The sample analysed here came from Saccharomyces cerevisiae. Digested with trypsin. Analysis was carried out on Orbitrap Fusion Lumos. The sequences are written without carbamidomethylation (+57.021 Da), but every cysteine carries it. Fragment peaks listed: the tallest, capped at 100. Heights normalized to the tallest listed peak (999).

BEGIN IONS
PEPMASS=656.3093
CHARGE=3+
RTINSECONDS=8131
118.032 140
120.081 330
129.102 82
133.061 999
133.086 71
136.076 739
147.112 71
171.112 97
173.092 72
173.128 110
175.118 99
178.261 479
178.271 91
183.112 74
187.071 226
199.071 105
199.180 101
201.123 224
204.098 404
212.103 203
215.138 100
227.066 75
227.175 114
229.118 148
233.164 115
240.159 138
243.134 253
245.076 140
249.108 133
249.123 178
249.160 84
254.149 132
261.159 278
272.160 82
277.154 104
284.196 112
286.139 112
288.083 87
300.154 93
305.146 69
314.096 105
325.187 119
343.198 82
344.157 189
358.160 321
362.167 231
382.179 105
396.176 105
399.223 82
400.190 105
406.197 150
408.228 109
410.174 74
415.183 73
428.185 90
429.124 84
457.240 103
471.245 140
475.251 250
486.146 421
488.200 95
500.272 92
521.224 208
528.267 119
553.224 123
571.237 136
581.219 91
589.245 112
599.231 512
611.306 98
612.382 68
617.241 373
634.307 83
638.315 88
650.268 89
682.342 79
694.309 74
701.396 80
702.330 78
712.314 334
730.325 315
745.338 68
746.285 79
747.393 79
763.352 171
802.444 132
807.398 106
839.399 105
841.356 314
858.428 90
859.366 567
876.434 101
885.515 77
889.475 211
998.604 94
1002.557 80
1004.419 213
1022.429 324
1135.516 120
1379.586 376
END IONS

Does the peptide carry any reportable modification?
Negative.

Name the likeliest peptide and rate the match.
ESDDGLLEYLEDIIGTAN, probability 99%

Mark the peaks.
mz,ion
133.061,y(1)
136.076,Imm-Y
171.112,internal GL
173.092,internal TA
187.071,y(2)-NH3
199.071,b(2)-H2O
199.180,internal LL-CO
201.123,internal DI-CO
204.098,y(2)
215.138,internal LE-CO
227.066,internal ED-H2O
227.175,internal LL
229.118,internal DI
243.134,internal LE
245.076,internal ED
249.160,internal YL-CO
254.149,internal IGT-H2O
272.160,internal IGT
277.154,internal YL
284.196,internal GLL
286.139,internal DGL
288.083,internal DDG
305.146,y(3)
314.096,b(3)-H2O
343.198,internal IGTA
344.157,y(4)-H2O
358.160,internal LED
362.167,y(4)
399.223,internal DGLL
406.197,internal LEY
429.124,b(4)-H2O
457.240,y(5)-H2O
471.245,internal LEDI
475.251,y(5)
486.146,b(5)-H2O
521.224,internal YLED
589.245,a(6)
599.231,b(6)-H2O
617.241,b(6)
702.330,a(7)
712.314,b(7)-H2O
730.325,b(7)
841.356,b(8)-H2O
859.366,b(8)
1004.419,b(9)-H2O
1022.429,b(9)
1135.516,b(10)
1379.586,b(12)

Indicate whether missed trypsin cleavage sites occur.
No missed sites.

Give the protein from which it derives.
Structural maintenance of chromosomes protein 4 (SMC4, Q12267), residues 318 to 335.

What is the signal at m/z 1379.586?
What appears at m/z 1379.586 is b(12), namely the first 12 residues (ESDDGLLEYLED), charge 1+.

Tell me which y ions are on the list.
y1, y2, y3, y4 and y5.